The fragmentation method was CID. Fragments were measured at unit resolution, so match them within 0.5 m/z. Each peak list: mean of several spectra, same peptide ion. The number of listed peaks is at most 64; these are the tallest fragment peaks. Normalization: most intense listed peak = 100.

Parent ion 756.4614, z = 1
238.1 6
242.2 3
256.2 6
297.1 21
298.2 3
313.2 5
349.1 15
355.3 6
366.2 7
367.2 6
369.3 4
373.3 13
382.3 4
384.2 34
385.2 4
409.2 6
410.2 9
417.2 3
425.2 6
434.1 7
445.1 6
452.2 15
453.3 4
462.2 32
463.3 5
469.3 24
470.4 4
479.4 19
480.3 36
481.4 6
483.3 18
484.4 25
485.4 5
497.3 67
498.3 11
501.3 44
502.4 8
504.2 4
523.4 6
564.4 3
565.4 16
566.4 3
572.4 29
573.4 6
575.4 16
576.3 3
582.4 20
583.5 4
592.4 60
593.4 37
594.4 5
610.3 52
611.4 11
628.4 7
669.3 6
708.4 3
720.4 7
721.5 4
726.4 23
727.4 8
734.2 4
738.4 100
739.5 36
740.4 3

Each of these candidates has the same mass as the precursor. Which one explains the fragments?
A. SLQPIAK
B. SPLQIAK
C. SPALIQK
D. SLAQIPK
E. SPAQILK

E. Looking at matched b and y ions, we get 2 for A, 4 for B, 6 for C, 3 for D and 8 for E.

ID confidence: 99%
Peak labels: y3 373.3; b4 384.2; b4 isotope 385.2; a5 469.3; b5-H2O 479.4; b5-NH3 480.3; b5-NH3 isotope 481.4; b5 497.3; b5 isotope 498.3; y4 501.3; y4 isotope 502.4; y5 572.4; y5 isotope 573.4; a6 582.4; b6-H2O 592.4; b6 610.3; b6 isotope 611.4; p-H2O 738.4